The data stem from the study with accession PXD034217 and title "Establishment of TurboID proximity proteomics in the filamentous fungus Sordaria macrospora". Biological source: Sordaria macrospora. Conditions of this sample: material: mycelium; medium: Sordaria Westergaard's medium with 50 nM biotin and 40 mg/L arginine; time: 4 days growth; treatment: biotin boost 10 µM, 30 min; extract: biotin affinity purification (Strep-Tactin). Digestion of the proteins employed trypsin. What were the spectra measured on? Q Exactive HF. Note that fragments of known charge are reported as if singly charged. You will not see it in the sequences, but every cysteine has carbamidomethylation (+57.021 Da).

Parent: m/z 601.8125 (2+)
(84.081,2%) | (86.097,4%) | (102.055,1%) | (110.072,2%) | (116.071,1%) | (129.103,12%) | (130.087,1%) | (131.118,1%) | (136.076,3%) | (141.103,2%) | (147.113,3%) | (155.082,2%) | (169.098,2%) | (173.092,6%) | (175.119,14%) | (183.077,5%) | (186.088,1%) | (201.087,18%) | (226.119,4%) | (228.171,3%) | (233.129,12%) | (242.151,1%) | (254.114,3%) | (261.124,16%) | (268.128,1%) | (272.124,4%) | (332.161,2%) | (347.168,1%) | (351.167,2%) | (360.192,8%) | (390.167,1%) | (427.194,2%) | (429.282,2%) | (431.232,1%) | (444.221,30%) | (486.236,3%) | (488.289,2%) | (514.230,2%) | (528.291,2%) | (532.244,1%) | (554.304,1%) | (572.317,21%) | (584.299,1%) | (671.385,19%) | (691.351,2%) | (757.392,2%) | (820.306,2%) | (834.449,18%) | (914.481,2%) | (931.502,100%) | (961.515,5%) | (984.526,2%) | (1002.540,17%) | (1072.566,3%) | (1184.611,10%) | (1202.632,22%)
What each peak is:
mz,ion
175.119,y1+
347.168,y3+
444.221,y4+
572.317,y5+
671.385,y6+
834.449,y7+
931.502,y8+
1002.540,y9+
201.087,b2+
272.124,b3+
532.244,b5+
427.194,y4-NH3+
554.304,y5-H2O+
914.481,y8-NH3+
984.526,y9-H2O+
528.291,y10-H2O++
183.077,b2-H2O+
254.114,b3-H2O+
351.167,b4-H2O+
514.230,b5-H2O+
102.055,a1+
173.092,a2+
141.103,internal AP-CO
155.082,internal PG
169.098,internal AP
228.171,internal VK
233.129,internal PY-CO
261.124,internal PY
332.161,internal APY
360.192,internal PYV
431.232,internal APYV
488.289,internal PYVK
84.081,Imm-K-NH3
136.076,Imm-Y
Leading candidate: EAAPYVKPGDR
Estimated confidence: 0.99
Theoretical neutral mass: 1201.6091 Da | Mass error: +1.1 ppm | Explained intensity: 79% | Backbone bonds with an ion: 8 of 10 | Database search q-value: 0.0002 | Protein's organism: Sordaria macrospora | Precursor neutral mass: 1201.610 Da | Order not shown by the fragments: E1-A2, G9-D10